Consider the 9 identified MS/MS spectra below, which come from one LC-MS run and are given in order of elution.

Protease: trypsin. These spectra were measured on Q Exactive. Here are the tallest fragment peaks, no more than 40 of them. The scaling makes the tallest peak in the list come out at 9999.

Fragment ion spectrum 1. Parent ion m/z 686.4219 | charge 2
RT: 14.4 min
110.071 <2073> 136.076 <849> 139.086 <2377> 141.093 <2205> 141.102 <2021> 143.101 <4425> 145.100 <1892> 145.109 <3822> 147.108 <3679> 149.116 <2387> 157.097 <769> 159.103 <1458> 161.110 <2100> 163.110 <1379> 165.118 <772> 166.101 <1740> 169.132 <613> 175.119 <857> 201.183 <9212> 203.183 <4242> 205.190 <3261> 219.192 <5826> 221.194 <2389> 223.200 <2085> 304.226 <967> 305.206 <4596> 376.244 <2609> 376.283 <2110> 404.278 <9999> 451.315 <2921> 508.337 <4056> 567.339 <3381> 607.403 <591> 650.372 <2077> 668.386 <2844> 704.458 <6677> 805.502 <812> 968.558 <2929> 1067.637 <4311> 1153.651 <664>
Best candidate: (itraq8)-VYTPVGK(itraq8) (prob. 99%)
Modifications: an iTRAQ 8-plex tag on the N-terminus and an iTRAQ 8-plex tag on K7; Chemical formula: C50[13C]14H106N14[15N]2O16; Precursor mass error: -6.6 ppm; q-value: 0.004
Peak annotations:
404.278: b1+
704.458: y4+
508.337: y2+
567.339: b2+
968.558: y6+
451.315: y1+
668.386: b3+
376.283: a1+
650.372: b3-H2O+
136.076: Imm-Y
805.502: y5+
607.403: y3+

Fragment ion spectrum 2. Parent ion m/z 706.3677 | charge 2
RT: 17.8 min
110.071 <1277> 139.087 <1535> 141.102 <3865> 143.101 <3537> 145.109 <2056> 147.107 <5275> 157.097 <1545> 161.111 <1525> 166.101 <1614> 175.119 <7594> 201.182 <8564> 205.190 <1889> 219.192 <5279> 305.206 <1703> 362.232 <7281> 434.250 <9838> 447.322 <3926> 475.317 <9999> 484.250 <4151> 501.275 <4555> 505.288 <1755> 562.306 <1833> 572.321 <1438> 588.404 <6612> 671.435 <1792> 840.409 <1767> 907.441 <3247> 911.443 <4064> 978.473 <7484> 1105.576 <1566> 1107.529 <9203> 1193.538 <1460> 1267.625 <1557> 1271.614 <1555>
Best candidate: (itraq8)-EAGMFAPTQR (prob. 99%)
Modifications: an iTRAQ 8-plex tag on the N-terminus; Chemical formula: C54[13C]7H98N17[15N]O18S; Precursor mass error: -1.7 ppm; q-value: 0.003
Peak annotations:
434.250: b1+
175.119: y1+
978.473: y9+
501.275: y4+
484.250: y4-NH3+
911.443: b6+
907.441: y8+
562.306: b3+
840.409: b5+
505.288: b2+
572.321: y5+

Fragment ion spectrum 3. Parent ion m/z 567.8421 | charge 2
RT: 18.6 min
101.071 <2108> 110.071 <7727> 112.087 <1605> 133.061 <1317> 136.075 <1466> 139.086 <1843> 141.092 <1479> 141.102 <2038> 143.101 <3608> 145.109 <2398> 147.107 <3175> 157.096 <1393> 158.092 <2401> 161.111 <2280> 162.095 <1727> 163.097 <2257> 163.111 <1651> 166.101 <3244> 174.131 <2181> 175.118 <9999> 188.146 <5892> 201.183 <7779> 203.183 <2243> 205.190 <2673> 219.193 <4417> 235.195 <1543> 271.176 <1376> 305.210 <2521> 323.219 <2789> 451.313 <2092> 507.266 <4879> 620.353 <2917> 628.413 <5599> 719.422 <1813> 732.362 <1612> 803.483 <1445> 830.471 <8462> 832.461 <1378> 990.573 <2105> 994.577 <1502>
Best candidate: (itraq8)-SDIVQLR (prob. 95%)
Modifications: an iTRAQ 8-plex tag on the N-terminus; Chemical formula: C42[13C]7H87N14[15N]O15; Precursor mass error: -1.3 ppm; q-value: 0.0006
Peak annotations:
175.118: y1+
628.413: y5+
507.266: b2+
620.353: b3+
305.210: intact tag
158.092: y1-NH3+
101.071: Imm-Q
719.422: b4+
112.087: Imm-R-NH3
271.176: y2-NH3+

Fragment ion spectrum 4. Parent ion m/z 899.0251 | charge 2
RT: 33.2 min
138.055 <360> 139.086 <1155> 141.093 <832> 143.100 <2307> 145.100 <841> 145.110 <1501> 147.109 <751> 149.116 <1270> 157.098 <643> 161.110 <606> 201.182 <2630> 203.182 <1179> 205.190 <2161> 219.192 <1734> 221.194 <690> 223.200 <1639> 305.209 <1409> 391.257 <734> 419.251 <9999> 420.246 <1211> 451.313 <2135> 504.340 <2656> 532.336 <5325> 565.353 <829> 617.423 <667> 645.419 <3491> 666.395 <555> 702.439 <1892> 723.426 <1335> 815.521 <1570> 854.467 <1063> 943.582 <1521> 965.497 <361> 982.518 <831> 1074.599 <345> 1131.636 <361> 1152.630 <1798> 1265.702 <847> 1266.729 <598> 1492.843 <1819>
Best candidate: (itraq8)-NIIGLQMGTNK(itraq8) (prob. 99%)
Modifications: an iTRAQ 8-plex tag on the N-terminus and an iTRAQ 8-plex tag on K11; Chemical formula: C64[13C]14H137N21[15N]2O22S; Precursor mass error: -4.6 ppm; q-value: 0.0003
Peak annotations:
419.251: b1+
532.336: b2+
645.419: b3+
504.340: a2+
451.313: y1+
702.439: b4+
1152.630: y8+
815.521: b5+
943.582: b6+
305.209: intact tag
723.426: y4+
854.467: y5+
1265.702: y9+
982.518: y6+
565.353: y2+
391.257: a1+
617.423: a3+
666.395: y3+
1131.636: b8+
965.497: y6-NH3+
1074.599: b7+

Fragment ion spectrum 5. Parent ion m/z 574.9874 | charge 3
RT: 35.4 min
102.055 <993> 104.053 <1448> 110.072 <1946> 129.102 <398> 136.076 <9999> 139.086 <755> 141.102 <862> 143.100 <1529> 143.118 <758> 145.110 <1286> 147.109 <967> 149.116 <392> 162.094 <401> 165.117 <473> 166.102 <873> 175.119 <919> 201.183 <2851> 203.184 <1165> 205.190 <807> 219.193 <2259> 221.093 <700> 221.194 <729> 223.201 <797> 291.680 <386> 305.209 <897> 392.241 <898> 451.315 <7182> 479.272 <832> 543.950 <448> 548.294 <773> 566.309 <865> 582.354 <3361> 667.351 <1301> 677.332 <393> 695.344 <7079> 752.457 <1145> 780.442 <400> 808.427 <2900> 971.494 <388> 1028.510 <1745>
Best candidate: (itraq8)-SSSEIYGLMK(itraq8) (prob. 99%)
Modifications: an iTRAQ 8-plex tag on the N-terminus and an iTRAQ 8-plex tag on K10; Chemical formula: C62[13C]14H127N17[15N]2O23S; Precursor mass error: -4.6 ppm; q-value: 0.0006
Peak annotations:
136.076: Imm-Y
451.315: y1+
695.344: b4+
582.354: y2+
808.427: b5+
1028.510: b7+
104.053: Imm-M
667.351: a4+
752.457: y4+
102.055: Imm-E
392.241: b1+
305.209: intact tag
566.309: b3+
479.272: b2+
548.294: b3-H2O+
677.332: b4-H2O+
971.494: b6+
291.680: y2++

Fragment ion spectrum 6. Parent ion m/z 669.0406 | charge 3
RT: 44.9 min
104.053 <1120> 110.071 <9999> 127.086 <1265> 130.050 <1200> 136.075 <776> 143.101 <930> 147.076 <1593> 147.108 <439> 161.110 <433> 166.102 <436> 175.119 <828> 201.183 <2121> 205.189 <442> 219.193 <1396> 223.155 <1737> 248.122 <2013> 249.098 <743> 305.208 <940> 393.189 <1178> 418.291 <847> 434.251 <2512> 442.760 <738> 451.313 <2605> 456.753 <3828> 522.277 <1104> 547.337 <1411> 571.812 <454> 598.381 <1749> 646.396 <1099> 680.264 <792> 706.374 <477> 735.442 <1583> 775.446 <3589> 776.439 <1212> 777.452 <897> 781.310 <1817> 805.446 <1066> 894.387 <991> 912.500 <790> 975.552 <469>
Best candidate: (itraq8)-EIVEHMVQHFK(itraq8) (prob. 99%)
Modifications: an iTRAQ 8-plex tag on the N-terminus and an iTRAQ 8-plex tag on K11; Chemical formula: C77[13C]14H145N23[15N]2O23S; Precursor mass error: -3.8 ppm; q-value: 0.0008
Peak annotations:
110.071: Imm-H
456.753: b5++
775.446: b4+
451.313: y1+
434.251: b1+
598.381: y2+
735.442: y3+
547.337: b2+
104.053: Imm-M
522.277: b6++
646.396: b3+
305.208: intact tag
912.500: b5+
571.812: b7++

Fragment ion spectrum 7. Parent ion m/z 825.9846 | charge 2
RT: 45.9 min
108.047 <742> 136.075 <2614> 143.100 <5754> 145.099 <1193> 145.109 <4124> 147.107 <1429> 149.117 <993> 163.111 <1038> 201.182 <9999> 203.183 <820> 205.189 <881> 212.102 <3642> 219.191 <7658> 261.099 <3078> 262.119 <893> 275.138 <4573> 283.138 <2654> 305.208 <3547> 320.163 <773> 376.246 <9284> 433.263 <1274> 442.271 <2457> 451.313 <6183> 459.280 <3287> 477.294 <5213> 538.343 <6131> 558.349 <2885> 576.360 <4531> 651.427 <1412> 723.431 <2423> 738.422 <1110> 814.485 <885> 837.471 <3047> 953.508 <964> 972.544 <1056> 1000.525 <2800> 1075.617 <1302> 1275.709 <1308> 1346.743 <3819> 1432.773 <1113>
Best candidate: (itraq8)-ATVFNYLSK(itraq8) (prob. 99%)
Modifications: an iTRAQ 8-plex tag on the N-terminus and an iTRAQ 8-plex tag on K9; Chemical formula: C63[13C]14H123N17[15N]2O20; Precursor mass error: -3.4 ppm; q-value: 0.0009
Peak annotations:
376.246: b1+
451.313: y1+
538.343: y2+
477.294: b2+
576.360: b3+
305.208: intact tag
459.280: b2-H2O+
837.471: b5+
558.349: b3-H2O+
1000.525: b6+
136.075: Imm-Y
723.431: b4+
651.427: y3+
1275.709: y8+
1075.617: y6+
814.485: y4+

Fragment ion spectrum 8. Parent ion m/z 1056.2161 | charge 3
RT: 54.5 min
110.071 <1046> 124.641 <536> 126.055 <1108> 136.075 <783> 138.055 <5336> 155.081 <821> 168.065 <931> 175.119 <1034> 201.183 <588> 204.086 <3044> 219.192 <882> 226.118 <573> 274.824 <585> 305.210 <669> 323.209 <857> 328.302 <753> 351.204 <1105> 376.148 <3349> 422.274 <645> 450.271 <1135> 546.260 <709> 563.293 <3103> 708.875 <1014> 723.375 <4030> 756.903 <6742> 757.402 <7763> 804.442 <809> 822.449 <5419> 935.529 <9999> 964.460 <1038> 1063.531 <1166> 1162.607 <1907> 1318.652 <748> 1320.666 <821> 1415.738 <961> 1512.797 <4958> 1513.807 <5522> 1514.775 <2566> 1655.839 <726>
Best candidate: (itraq8)-TSTEVLPYDSSGIPPGVVVC(cam)QLPQYR (prob. 90%)
Modifications: an iTRAQ 8-plex tag on the N-terminus and carbamidomethylation on C20; Chemical formula: C134[13C]7H224N35[15N]O44S; Precursor mass error: -1.8 ppm; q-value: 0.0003
Peak annotations:
935.529: b6+
757.402: y13++ iso1
756.903: y13++
1513.807: y13+ iso1
822.449: b5+
1512.797: y13+
723.375: b4+
376.148: PYD internal
563.293: y4+
1162.607: y9+
1063.531: y8+
450.271: PPGVV internal
351.204: PPGV internal
964.460: y7+
175.119: y1+
1415.738: y12+
155.081: PG internal
804.442: y6+
136.075: Imm-Y
546.260: y4-NH3+
305.210: intact tag
226.118: PQ internal

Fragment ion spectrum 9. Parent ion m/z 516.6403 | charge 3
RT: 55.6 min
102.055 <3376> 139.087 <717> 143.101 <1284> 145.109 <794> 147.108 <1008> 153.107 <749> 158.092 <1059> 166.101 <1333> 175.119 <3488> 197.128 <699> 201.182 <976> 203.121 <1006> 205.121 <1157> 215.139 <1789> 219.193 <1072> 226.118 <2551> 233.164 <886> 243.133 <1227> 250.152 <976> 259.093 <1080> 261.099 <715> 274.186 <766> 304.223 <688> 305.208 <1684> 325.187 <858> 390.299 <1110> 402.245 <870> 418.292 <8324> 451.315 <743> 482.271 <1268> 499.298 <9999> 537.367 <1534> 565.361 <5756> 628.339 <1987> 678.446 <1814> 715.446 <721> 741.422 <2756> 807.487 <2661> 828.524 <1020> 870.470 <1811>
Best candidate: (itraq8)-LFLELEPQVR (prob. 99%)
Modifications: an iTRAQ 8-plex tag on the N-terminus; Chemical formula: C65[13C]7H118N17[15N]O19; Precursor mass error: -2.3 ppm; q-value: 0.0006
Peak annotations:
499.298: y4+
418.292: b1+
565.361: b2+
175.119: y1+
102.055: Imm-E
741.422: y6+
807.487: b4+
226.118: PQ internal
628.339: y5+
678.446: b3+
870.470: y7+
215.139: LE-CO internal
537.367: a2+
482.271: y4-NH3+
243.133: LE internal
390.299: a1+
158.092: y1-NH3+
250.152: y4++
402.245: y3+
325.187: PQV internal
274.186: y2+